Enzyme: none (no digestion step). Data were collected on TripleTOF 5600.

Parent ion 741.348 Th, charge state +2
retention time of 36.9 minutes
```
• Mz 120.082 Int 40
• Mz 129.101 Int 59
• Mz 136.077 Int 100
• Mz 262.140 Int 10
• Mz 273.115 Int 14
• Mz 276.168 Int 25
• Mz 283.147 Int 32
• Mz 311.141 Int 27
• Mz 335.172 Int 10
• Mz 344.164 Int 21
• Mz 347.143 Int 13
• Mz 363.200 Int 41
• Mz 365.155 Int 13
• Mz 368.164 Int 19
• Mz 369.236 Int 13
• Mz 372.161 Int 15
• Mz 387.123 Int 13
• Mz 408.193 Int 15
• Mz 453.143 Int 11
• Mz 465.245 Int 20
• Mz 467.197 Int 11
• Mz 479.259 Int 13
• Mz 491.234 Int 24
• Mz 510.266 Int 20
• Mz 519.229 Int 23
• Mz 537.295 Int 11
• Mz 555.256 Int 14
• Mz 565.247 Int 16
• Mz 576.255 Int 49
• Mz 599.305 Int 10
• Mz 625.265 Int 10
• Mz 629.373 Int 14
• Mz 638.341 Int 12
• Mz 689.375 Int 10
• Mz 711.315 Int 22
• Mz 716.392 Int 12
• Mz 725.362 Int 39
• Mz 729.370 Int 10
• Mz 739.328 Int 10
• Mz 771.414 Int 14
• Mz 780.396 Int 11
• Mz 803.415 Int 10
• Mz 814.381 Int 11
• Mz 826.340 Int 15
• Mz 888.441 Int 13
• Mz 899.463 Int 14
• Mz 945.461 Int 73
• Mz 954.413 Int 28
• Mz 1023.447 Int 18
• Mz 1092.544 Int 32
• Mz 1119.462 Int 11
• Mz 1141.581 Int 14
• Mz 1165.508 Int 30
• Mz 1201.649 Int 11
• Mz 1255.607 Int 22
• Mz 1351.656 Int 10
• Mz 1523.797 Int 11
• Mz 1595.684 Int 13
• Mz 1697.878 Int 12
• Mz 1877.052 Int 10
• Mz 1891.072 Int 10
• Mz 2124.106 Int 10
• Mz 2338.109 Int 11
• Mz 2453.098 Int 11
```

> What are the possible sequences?
EPYFGYSGAFKCL (secure, 99%)

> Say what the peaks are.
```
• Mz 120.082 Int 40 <imm. F>
• Mz 129.101 Int 59 <unassigned>
• Mz 136.077 Int 100 <imm. Y>
• Mz 262.140 Int 10 <unassigned>
• Mz 273.115 Int 14 <unassigned>
• Mz 276.168 Int 25 <unassigned>
• Mz 283.147 Int 32 <int YF-CO>
• Mz 311.141 Int 27 <int YF>
• Mz 335.172 Int 10 <unassigned>
• Mz 344.164 Int 21 <unassigned>
• Mz 347.143 Int 13 <unassigned>
• Mz 363.200 Int 41 <y3>
• Mz 365.155 Int 13 <int GYSG>
• Mz 368.164 Int 19 <int YFG>
• Mz 369.236 Int 13 <unassigned>
• Mz 372.161 Int 15 <b3-H2O>
• Mz 387.123 Int 13 <unassigned>
• Mz 408.193 Int 15 <int PYF>
• Mz 453.143 Int 11 <unassigned>
• Mz 465.245 Int 20 <unassigned>
• Mz 467.197 Int 11 <unassigned>
• Mz 479.259 Int 13 <unassigned>
• Mz 491.234 Int 24 <unassigned>
• Mz 510.266 Int 20 <y4>
• Mz 519.229 Int 23 <b4-H2O>
• Mz 537.295 Int 11 <unassigned>
• Mz 555.256 Int 14 <unassigned>
• Mz 565.247 Int 16 <unassigned>
• Mz 576.255 Int 49 <b5-H2O>
• Mz 599.305 Int 10 <unassigned>
• Mz 625.265 Int 10 <unassigned>
• Mz 629.373 Int 14 <unassigned>
• Mz 638.341 Int 12 <y6>
• Mz 689.375 Int 10 <unassigned>
• Mz 711.315 Int 22 <unassigned>
• Mz 716.392 Int 12 <unassigned>
• Mz 725.362 Int 39 <y7>
• Mz 729.370 Int 10 <unassigned>
• Mz 739.328 Int 10 <b6-H2O>
• Mz 771.414 Int 14 <unassigned>
• Mz 780.396 Int 11 <unassigned>
• Mz 803.415 Int 10 <unassigned>
• Mz 814.381 Int 11 <unassigned>
• Mz 826.340 Int 15 <b7-H2O>
• Mz 888.441 Int 13 <y8>
• Mz 899.463 Int 14 <unassigned>
• Mz 945.461 Int 73 <y9>
• Mz 954.413 Int 28 <b9-H2O>
• Mz 1023.447 Int 18 <unassigned>
• Mz 1092.544 Int 32 <y10>
• Mz 1119.462 Int 11 <b10>
• Mz 1141.581 Int 14 <unassigned>
• Mz 1165.508 Int 30 <unassigned>
• Mz 1201.649 Int 11 <unassigned>
• Mz 1255.607 Int 22 <y11>
• Mz 1351.656 Int 10 <unassigned>
• Mz 1523.797 Int 11 <unassigned>
• Mz 1595.684 Int 13 <unassigned>
• Mz 1697.878 Int 12 <unassigned>
• Mz 1877.052 Int 10 <unassigned>
• Mz 1891.072 Int 10 <unassigned>
• Mz 2124.106 Int 10 <unassigned>
• Mz 2338.109 Int 11 <unassigned>
• Mz 2453.098 Int 11 <unassigned>
```

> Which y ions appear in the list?
y3, y4, y6, y7, y8, y9, y10 and y11.

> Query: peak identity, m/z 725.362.
Ion: y7. m/z: 725.362. Corresponds to the last 7 residues (SGAFKCL), charge 1+.

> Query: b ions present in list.
b10.

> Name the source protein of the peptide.
Serotransferrin (TF, Q29443, Bos taurus), residues 206 to 218.